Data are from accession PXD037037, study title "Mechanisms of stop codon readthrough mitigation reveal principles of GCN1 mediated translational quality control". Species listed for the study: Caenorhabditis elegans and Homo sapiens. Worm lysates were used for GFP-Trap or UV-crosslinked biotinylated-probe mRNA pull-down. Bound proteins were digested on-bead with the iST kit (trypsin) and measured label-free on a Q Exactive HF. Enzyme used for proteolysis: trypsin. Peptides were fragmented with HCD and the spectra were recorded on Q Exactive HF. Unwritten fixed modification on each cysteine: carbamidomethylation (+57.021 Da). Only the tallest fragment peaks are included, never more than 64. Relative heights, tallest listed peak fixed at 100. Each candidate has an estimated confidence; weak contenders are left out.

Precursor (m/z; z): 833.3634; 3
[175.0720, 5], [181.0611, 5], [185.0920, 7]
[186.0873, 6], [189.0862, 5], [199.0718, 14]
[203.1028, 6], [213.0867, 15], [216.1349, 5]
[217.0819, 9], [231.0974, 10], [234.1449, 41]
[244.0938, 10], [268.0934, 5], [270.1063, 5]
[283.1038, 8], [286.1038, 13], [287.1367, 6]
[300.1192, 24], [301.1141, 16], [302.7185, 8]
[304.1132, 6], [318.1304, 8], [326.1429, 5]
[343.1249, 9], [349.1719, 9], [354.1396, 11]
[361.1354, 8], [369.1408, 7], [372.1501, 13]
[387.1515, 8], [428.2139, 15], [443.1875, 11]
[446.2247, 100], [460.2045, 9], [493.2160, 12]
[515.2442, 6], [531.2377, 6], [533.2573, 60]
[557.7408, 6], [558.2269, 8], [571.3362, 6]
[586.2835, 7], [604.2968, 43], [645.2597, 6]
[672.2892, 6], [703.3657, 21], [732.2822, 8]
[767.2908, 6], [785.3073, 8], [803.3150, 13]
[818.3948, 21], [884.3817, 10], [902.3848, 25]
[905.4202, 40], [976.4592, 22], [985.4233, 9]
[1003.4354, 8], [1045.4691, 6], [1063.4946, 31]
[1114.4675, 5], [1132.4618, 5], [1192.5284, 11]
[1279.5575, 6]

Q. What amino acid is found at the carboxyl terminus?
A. Lysine (K)

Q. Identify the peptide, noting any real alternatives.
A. GAGDAADSSAVTESSESASDVASPDSK
Certainty: very strong

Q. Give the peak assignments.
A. 175.07 (internal SS), 185.09 (internal SP), 186.09 (b3), 189.09 (internal ES-CO), 199.07 (internal ES-H2O), 203.10 (internal TE-CO), 213.09 (internal PD), 216.13 (y2-H2O), 217.08 (internal ES), 231.10 (internal TE), 234.14 (y2), 244.09 (internal AGD), 283.10 (b4-H2O), 286.10 (internal ESS-H2O), 300.12 (internal SPD), 301.11 (b4), 304.11 (internal ESS), 318.13 (internal TES), 349.17 (y3), 354.14 (b5-H2O), 361.14 (internal ADSS), 372.15 (b5), 387.15 (internal SPDS), 428.21 (y4-H2O), 443.19 (b6), 446.22 (y4), 515.24 (y5-H2O), 533.26 (y5), 586.28 (y6-H2O), 604.30 (y6), 703.37 (y7), 732.28 (b9), 785.31 (b10-H2O), 803.32 (b10), 818.39 (y8), 884.38 (b11-H2O), 902.38 (b11), 905.42 (y9), 976.46 (y10), 985.42 (b12-H2O), 1003.44 (b12), 1045.47 (y11-H2O), 1063.49 (y11), 1114.47 (b13-H2O), 1132.46 (b13), 1192.53 (y12), 1279.56 (y13)

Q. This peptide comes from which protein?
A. CSD domain-containing protein (cey-2, P91306, Caenorhabditis elegans), residues 205 to 231.

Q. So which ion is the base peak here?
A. The peak at m/z 446.2247 is the ion y4, which here means the last 4 residues (PDSK), charge 1+.

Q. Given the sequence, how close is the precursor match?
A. A theoretical m/z of 833.3598 puts the error at +4.3 ppm.